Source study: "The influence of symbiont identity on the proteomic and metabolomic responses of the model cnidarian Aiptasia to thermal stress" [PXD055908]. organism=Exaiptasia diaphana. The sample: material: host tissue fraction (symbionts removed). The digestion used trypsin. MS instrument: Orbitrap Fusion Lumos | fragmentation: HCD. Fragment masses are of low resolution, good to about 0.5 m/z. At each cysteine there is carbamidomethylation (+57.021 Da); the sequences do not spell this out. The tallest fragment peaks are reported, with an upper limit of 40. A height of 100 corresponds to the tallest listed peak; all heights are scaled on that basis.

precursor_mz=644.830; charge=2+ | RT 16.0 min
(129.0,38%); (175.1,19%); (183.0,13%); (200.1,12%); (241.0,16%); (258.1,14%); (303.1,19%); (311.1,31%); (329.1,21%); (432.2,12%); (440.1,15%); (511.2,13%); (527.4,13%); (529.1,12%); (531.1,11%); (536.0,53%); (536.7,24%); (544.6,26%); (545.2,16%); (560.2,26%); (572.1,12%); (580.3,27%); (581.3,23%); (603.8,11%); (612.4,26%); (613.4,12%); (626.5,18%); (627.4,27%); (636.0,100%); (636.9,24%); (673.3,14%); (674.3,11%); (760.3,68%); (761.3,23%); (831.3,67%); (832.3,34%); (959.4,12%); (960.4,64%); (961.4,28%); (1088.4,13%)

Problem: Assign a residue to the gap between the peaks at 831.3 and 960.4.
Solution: The gap comes to 129.1. The residue that fits is glutamate (E), residue mass 129.0.

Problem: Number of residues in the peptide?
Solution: The peptide is 11 residues long.

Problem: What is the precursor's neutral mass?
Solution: Result 1287.645 Da; calc: (m/z − 1.00728) × 2.

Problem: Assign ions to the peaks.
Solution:
175.1: y1+
183.0: b2-H2O+
303.1: y2+
311.1: b3-H2O+
329.1: b3+
432.2: y3+
440.1: b4-H2O+
511.2: b5-H2O+
529.1: b5+
545.2: y9++
560.2: y4+
580.3: y10++
636.0: precursor-H2O++
673.3: y5+
760.3: y6+
761.3: y6+ M+1
831.3: y7+
832.3: y7+ M+1
960.4: y8+
961.4: y8+ M+1
1088.4: y9+

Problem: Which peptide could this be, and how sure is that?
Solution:
1. EAQEASLQEKR | 99%

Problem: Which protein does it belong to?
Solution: FERM domain-containing protein (A0A913X903), residues 327 to 337.

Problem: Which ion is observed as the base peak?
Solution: The ion precursor-H2O++ accounts for m/z 636.0: the whole peptide after loss of water.

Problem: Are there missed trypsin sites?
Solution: 1, located after K10.